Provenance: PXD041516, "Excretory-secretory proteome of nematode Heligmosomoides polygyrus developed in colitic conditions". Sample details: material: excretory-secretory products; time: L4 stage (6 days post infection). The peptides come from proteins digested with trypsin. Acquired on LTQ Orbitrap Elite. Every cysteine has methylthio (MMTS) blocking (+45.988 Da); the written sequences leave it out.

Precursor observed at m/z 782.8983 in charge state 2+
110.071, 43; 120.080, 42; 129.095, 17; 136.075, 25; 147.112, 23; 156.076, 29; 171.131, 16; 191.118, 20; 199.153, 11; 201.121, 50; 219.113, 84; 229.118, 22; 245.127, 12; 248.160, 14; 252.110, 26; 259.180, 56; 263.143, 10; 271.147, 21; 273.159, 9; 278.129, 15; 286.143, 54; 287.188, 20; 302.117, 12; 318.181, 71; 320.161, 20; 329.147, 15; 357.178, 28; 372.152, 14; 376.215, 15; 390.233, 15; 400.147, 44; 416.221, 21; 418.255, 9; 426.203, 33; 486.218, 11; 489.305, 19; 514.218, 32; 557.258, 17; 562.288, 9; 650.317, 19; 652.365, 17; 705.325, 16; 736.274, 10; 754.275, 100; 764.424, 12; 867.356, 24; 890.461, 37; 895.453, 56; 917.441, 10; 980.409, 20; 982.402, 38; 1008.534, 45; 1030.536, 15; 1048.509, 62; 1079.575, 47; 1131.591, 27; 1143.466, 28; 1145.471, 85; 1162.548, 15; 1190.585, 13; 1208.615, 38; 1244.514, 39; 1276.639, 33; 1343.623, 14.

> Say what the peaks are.
136.075: Y immonium
147.112: y1
201.121: a2
229.118: b2
248.160: y2
286.143: b3
329.147: int(GAEA)
357.178: b4
376.215: y3
486.218: b5
489.305: y4
557.258: b6
652.365: y5
895.453: y7
1008.534: y8
1079.575: y9
1190.585: y10-H2O
1208.615: y10

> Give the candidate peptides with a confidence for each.
DLGAEALNEYLQTK - 99%

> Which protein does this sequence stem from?
10-formyltetrahydrofolate dehydrogenase (HPBE_LOCUS10550, A0A3P7YDJ0), residues 863 to 876.

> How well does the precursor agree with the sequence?
Error in ppm: +2.6 (calculated m/z 782.8963).

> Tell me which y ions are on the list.
y1, y2, y3, y4, y5, y7, y8, y9 and y10.

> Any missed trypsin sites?
No.